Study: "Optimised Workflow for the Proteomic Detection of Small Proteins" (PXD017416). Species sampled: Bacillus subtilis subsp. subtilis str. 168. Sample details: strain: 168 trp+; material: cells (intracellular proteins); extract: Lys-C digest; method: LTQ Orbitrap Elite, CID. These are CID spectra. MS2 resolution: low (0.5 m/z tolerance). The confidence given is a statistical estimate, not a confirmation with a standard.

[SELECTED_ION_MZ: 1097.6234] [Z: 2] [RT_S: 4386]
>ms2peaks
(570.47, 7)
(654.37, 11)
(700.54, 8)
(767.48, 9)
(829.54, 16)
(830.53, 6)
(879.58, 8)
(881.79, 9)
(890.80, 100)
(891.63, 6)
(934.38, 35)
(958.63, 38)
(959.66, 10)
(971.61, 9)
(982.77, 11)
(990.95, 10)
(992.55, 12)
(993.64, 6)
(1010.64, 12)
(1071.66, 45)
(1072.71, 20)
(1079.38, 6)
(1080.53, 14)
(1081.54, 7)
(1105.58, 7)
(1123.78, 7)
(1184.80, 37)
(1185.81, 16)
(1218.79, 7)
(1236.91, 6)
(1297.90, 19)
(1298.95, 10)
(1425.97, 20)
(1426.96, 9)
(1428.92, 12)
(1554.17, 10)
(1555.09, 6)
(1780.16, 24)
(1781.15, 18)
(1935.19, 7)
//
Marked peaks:
829.54,y7
830.53,y7 isotope
879.58,b9-H2O
881.79,y16-H2O 2+
890.80,y16 2+
934.38,y17 2+
958.63,y8
959.66,y8 isotope
990.95,y18 2+
992.55,b10-H2O
1010.64,b10
1071.66,y9
1072.71,y9 isotope
1123.78,b11
1184.80,y10
1185.81,y10 isotope
1218.79,b12-H2O
1236.91,b12
1297.90,y11
1298.95,y11 isotope
1425.97,y12
1426.96,y12 isotope
1554.17,y14
1555.09,y14 isotope
1780.16,y16
1781.15,y16 isotope
1935.19,b18
Candidate: ITLSPEGAQLLLEE[+57.0215]IQAALK (0.40)
Observed mass: 2193.232 Da